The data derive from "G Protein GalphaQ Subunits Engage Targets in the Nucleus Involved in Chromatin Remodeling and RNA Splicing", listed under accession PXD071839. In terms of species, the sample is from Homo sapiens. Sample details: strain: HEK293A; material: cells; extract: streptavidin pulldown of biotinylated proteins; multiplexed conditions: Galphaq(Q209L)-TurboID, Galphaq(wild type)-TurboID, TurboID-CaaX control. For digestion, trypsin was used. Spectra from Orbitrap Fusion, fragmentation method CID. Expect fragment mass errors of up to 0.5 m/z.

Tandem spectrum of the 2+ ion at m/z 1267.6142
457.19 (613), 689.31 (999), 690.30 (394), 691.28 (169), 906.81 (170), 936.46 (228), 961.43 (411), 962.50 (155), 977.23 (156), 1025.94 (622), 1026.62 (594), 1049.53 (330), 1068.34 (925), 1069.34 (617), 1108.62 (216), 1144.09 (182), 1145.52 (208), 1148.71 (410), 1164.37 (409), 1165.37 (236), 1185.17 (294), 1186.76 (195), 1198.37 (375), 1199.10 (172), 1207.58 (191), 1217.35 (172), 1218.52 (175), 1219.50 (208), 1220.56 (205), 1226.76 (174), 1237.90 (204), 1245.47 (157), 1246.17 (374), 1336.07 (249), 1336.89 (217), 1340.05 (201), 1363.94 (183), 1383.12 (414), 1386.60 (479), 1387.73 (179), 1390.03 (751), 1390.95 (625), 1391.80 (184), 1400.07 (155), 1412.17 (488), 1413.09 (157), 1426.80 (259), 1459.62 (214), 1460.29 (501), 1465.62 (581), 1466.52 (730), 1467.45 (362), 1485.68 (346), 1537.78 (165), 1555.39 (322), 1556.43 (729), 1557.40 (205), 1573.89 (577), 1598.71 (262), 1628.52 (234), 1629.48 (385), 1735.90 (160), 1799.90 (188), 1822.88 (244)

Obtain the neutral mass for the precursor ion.
Subtract 1.00728 from the m/z and multiply the result by 2: 2533.214 Da.

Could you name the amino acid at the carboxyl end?
Arginine, written R.

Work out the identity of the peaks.
457.19	y4
936.46	b5
961.43	y8
962.50	y8 M+1
1049.53	b6
1108.62	y9
1148.71	b7
1386.60	y11
1387.73	y11 M+1
1426.80	b9
1485.68	y12
1573.89	b10
1598.71	y13
1735.90	y14
1799.90	b12
1822.88	y15

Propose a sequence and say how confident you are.
[TMTpro]-IMYSHLVDYFPEYDGPQR [0.99]

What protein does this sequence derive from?
Guanine nucleotide-binding protein G(q) subunit alpha (GNAQ, P50148), residues 283 to 300.

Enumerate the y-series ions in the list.
y4, y8, y9, y11, y12, y13, y14 and y15.

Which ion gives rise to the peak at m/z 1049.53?
Ion: b6. m/z: 1049.53. Corresponds to the first 6 residues (IMYSHL), charge 1+.

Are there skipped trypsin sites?
None present.